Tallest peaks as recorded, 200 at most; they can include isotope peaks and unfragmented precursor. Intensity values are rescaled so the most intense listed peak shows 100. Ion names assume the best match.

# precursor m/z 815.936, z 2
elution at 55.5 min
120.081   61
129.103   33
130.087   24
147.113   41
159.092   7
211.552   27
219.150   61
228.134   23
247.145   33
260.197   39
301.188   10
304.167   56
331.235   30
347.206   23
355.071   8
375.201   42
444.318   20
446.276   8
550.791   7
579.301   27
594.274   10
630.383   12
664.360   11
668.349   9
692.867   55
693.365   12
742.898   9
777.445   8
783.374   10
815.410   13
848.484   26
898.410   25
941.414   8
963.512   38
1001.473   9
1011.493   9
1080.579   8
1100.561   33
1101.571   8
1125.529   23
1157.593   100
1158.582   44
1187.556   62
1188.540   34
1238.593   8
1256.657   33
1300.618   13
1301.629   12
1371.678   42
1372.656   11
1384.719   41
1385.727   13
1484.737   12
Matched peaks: 147.113: y1, 260.197: y2, 331.235: y3, 444.318: y4, 630.383: y6, 777.445: y7, 848.484: y8, 963.512: y9, 1100.561: y10, 550.791: y10 2+, 1157.593: y11, 579.301: y11 2+, 1256.657: y12, 664.360: y13 2+, 1384.719: y14, 692.867: y14 2+, 247.145: b2, 304.167: b3, 375.201: b4, 668.349: b7, 783.374: b8, 1001.473: b10, 1187.556: b12, 594.274: b12 2+, 1300.618: b13, 1371.678: b14, 1484.737: b15, 129.103: y1-H2O, 130.087: y1-NH3, 219.150: a2, 347.206: a4, 228.134: VGA internal, 120.081: imm(F), 693.365: y14 2+ iso1, 1101.571: y10 iso1, 1301.629: b13 iso1, 1385.727: y14 iso1
Proposed sequence: FVGAVGHDAFGELALK
Confidence: 0.99
Molecular formula: C76H115N19O21
Theoretical neutral mass: 1629.8515 Da
Matched intensity: 81%
Bond coverage: 13 of 15
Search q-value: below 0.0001
Source protein: Ribokinase (rbsK, Q57A76)
Position in protein: 63-78
Protein's organism: Brucella abortus
Residues whose order the peaks leave open: F1-V2, G11-E12

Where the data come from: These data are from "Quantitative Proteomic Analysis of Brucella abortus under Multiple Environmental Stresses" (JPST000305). The sample was taken from Brucella abortus. The peptides result from digestion with trypsin. Recorded on Q Exactive.